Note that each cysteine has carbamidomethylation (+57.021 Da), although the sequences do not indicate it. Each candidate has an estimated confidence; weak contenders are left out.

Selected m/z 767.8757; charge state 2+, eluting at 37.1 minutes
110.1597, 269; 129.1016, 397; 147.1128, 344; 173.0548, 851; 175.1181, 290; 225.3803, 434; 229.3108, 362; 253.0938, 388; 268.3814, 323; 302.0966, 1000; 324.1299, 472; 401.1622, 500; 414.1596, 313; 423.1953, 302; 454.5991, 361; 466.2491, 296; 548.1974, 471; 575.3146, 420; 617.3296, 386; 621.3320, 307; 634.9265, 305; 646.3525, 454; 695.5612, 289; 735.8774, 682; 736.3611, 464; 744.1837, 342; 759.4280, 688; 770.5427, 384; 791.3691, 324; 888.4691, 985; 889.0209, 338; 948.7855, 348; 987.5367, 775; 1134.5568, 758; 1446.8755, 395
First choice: GDEVM[Oxidation]VELAENGKK (0.99)
Formula: C63H107N17O25S; Bond coverage: 9 of 13; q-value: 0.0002; Organism: Homo sapiens; Neutral mass: 1533.737 Da
Annotated peaks:
ion	m/z
y1 +K	147.11
y5	575.31
y6 +A	646.35
y7 +L	759.43
y8 +E	888.47
y9 +V	987.54
y10 +M[Oxidation]	1134.56
y11++ +V	617.33
b2 +GD	173.05
b3 +E	302.10
b4 +V	401.16
b5 +M[Oxidation]	548.20
y1-H2O	129.10

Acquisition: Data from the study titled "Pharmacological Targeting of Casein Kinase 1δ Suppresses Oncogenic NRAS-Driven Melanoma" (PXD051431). Sample origin: Homo sapiens. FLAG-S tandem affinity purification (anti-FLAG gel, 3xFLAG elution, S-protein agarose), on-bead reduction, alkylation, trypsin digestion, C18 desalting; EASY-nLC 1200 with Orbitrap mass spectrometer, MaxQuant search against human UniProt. Sample conditions: material: cells; treatment: bait: FLAG-S-USP46; extract: tandem affinity purification (anti-FLAG then S-protein). Enzymatic digestion was performed using trypsin. Fragmentation was carried out by HCD, with Q Exactive as the instrument.